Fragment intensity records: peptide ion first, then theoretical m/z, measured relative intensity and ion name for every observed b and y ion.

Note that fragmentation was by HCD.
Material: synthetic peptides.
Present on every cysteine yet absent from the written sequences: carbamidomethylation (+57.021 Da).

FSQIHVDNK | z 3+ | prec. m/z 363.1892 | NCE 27
147.113 , 31 "y1"
235.108 , 9 "b2"
261.156 , 100 "y2"
306.659 , 31 "y5^2"
307.158 , 11 "b5^2"
363.201 , 34 "y6^2"
376.183 , 33 "y3"
414.206 , 5 "b7^2"
427.230 , 7 "y7^2"
470.746 , 89 "y8^2"
475.251 , 47 "y4"
476.250 , 11 "b4"
612.310 , 70 "y5"
613.309 , 26 "b5"
725.394 , 48 "y6"

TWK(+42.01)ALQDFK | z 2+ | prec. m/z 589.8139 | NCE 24
147.113 , 5 "y1"
288.134 , 43 "b2"
294.181 , 14 "y2"
409.208 , 8 "y3"
446.250 , 13 "y7^2"
458.240 , 20 "b3"
529.277 , 9 "b4"
537.267 , 10 "y4"
539.290 , 18 "y8^2"
642.361 , 4 "b5"
650.351 , 16 "y5"
721.388 , 57 "y6"
770.420 , 2 "b6"
885.446 , 4 "b7"
891.493 , 100 "y7"
1032.515 , 2 "b8"
1077.573 , 1 "y8"

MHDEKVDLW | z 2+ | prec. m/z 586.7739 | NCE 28
205.097 , 53 "y1"
269.107 , 84 "b2"
318.181 , 19 "y2"
384.134 , 12 "b3"
428.187 , 19 "b7^2"
433.208 , 3 "y3"
484.729 , 48 "b8^2"
513.176 , 7 "b4"
521.254 , 100 "y8^2"
641.271 , 9 "b5"
660.372 , 5 "y5"
740.340 , 14 "b6"
789.414 , 12 "y6"
855.367 , 31 "b7"
904.441 , 83 "y7"
968.451 , 43 "b8"
1041.500 , 17 "y8"

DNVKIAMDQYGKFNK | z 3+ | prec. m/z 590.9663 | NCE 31
147.113 , 19 "y1"
230.077 , 1 "b2"
261.156 , 22 "y2"
297.174 , 3 "y5^2"
321.184 , 1 "b6^2"
378.706 , 11 "y6^2"
386.705 , 2 "b7^2"
408.224 , 29 "y3"
442.735 , 10 "y7^2"
457.241 , 60 "b4"
500.248 , 20 "y8^2"
508.247 , 2 "b9^2"
536.319 , 11 "y4"
565.769 , 39 "y9^2"
570.325 , 13 "b5"
593.341 , 54 "y5"
601.287 , 96 "y10^2"
641.362 , 8 "b6"
657.829 , 100 "y11^2"
721.877 , 17 "y12^2"
756.404 , 43 "y6"
771.411 , 5 "y13^2"
772.402 , 7 "b7"
884.462 , 15 "y7"
887.429 , 6 "b8"
999.489 , 27 "y8"
1015.488 , 3 "b9"
1130.530 , 15 "y9"
1201.567 , 24 "y10"
1314.651 , 2 "y11"

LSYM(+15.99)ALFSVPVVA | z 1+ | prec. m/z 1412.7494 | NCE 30
189.123 , 5 "y2"
201.123 , 1 "b2"
364.187 , 9 "b3"
385.245 , 33 "y4"
484.313 , 6 "y5"
511.222 , 24 "b4"
582.259 , 100 "b5"
695.343 , 38 "b6"
842.412 , 14 "b7"
929.444 , 5 "b8"
1028.512 , 3 "b9"

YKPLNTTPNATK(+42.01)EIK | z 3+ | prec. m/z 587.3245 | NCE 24
147.113 , 3 "y1"
260.197 , 3 "y2"
292.166 , 13 "b2"
330.700 , 2 "y5^2"
359.200 , 3 "b6^2"
366.219 , 2 "y6^2"
409.724 , 6 "b7^2"
471.766 , 100 "y8^2"
502.302 , 1 "b4"
515.272 , 2 "b9^2"
522.290 , 5 "y9^2"
550.790 , 2 "b10^2"
559.345 , 4 "y4"
616.345 , 2 "b5"
660.393 , 10 "y5"
686.367 , 1 "b12^2"
717.393 , 9 "b6"
731.430 , 10 "y6"
734.904 , 22 "y13^2"
818.441 , 25 "b7"
845.473 , 9 "y7"
942.525 , 84 "y8"
1043.573 , 2 "y9"

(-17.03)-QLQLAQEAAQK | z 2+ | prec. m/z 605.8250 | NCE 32
147.113 , 9 "y1"
225.123 , 13 "b2"
275.171 , 8 "y2"
346.208 , 16 "y3"
353.182 , 100 "b3"
417.246 , 11 "y4"
466.266 , 18 "b4"
537.303 , 6 "b5"
546.288 , 15 "y5"
674.347 , 24 "y6"
745.384 , 46 "y7"
794.404 , 3 "b7"
858.468 , 17 "y8"
865.441 , 6 "b8"

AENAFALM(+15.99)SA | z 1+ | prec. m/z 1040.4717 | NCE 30
177.087 , 2 "y2"
201.087 , 19 "b2"
315.130 , 87 "b3"
324.122 , 82 "y3"
386.167 , 100 "b4"
437.206 , 45 "y4"
508.244 , 21 "y5"
533.235 , 53 "b5"
604.273 , 73 "b6"
655.312 , 17 "y6"
717.357 , 46 "b7"
726.349 , 3 "y7"
864.392 , 14 "b8"